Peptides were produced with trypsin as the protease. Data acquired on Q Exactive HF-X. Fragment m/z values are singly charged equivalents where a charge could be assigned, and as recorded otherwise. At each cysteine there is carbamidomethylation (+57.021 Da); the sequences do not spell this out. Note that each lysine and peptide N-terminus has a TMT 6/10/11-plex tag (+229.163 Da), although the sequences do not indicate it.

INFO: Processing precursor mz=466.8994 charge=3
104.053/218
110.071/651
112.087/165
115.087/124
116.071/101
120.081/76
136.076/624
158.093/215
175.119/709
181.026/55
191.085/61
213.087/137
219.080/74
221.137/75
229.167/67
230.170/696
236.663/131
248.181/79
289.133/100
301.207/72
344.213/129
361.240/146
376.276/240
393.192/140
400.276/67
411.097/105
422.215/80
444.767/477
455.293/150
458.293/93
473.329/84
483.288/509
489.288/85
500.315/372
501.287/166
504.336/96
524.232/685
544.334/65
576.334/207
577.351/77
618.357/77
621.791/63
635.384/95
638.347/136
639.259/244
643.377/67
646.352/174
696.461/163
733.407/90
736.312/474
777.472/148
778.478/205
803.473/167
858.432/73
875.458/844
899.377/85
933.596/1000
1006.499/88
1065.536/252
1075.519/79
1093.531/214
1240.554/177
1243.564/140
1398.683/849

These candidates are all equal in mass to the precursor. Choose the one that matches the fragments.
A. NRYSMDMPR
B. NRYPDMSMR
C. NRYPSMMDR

B

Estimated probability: 99%
Ion assignments:
mz,ion
104.053,immonium M
112.087,immonium R-NH3
136.076,immonium Y
158.093,y1-NH3
175.119,y1
191.085,int(MS-CO)
213.087,int(PD)
219.080,int(MS)
230.170,whole tag
289.133,y2-NH3
344.213,b1
393.192,y3
483.288,b2-NH3
500.315,b2
524.232,y4
635.384,a3
639.259,y5
646.352,b3-NH3
736.312,y6
858.432,b5-NH3
875.458,b5
899.377,y7
1006.499,b6
1065.536,a7
1075.519,b7-H2O
1093.531,b7
1398.683,prec